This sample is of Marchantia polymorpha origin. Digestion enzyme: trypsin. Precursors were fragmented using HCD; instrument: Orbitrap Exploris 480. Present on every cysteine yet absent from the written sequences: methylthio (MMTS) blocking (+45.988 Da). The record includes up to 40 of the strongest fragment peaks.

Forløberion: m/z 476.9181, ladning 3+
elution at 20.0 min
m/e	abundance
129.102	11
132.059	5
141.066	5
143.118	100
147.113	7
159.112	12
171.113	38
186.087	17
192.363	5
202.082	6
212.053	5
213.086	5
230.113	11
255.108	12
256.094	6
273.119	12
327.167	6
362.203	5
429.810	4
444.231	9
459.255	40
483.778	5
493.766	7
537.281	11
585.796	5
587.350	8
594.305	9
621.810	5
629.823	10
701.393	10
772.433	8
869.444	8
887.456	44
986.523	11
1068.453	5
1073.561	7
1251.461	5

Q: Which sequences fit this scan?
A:
1. AVANSVDANKPSGAK, 99%

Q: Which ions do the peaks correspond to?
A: [(147.113, "y1"), (362.203, "y4"), (459.255, "y5"), (587.350, "y6"), (701.393, "y7"), (772.433, "y8"), (887.456, "y9"), (444.231, "y9^2"), (986.523, "y10"), (493.766, "y10^2"), (1073.561, "y11"), (537.281, "y11^2"), (594.305, "y12^2"), (629.823, "y13^2"), (171.113, "b2"), (129.102, "y1-H2O"), (869.444, "y9-H2O"), (585.796, "y12-NH3^2"), (143.118, "a2"), (186.087, "int(AN)"), (202.082, "int(NS)"), (255.108, "int(ANS-H2O)"), (273.119, "int(ANS)")]